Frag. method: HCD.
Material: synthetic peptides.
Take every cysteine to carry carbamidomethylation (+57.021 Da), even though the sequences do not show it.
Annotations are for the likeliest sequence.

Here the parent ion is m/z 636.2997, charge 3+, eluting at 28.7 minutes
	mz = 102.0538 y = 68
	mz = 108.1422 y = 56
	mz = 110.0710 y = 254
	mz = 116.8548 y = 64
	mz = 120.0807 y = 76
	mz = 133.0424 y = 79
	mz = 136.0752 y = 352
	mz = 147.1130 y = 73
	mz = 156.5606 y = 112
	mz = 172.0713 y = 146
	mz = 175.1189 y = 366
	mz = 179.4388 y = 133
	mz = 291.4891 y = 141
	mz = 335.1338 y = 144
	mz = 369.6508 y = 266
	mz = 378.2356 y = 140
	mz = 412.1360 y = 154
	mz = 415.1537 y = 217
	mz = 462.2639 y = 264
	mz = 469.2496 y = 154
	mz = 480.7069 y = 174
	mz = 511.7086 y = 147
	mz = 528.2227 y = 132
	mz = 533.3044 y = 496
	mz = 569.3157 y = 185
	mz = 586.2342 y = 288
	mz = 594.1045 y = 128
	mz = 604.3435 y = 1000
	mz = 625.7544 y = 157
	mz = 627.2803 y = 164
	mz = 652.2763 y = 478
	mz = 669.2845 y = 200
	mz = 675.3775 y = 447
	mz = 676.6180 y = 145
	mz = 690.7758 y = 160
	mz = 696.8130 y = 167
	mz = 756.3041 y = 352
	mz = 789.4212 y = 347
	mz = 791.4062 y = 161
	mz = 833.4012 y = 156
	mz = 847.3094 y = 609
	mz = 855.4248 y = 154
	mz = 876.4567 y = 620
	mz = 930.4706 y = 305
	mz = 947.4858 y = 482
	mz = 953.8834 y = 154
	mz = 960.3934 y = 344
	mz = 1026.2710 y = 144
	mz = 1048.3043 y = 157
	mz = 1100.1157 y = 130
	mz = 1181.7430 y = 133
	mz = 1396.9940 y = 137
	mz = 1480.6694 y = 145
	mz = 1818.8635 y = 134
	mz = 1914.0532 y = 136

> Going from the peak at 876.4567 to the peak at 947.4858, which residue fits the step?
A gap of 71.0291 fits alanine (A), residue mass 71.0371.

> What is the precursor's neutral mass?
The expression (m/z − 1.00728) × 3 evaluates to 1905.877 Da.

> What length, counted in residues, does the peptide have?
Its length is 18 residues.

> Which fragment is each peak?
175.1189 y1; 462.2639 y4; 533.3044 y5; 604.3435 y6; 675.3775 y7; 789.4212 y8; 876.4567 y9; 947.4858 y10; 586.2342 b5; 847.3094 b7; 960.3934 b8; 480.7069 b8(2+); 652.2763 b12(2+); 930.4706 y10-NH3; 669.2845 b6-H2O; 415.1537 b7-H2O(2+); 172.0713 internal-NG; 335.1338 internal-GNY; 110.0710 Imm-H; 133.0424 Imm-C(cam); 136.0752 Imm-Y

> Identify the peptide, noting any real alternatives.
HNGNYTCIASNAAATVSR
Estimated confidence: 0.99

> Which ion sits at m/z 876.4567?
The ion observed at m/z 876.4567 is y9. It represents the last 9 residues (SNAAATVSR), charge 1+.

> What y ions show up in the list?
y1, y4, y5, y6, y7, y8, y9 and y10.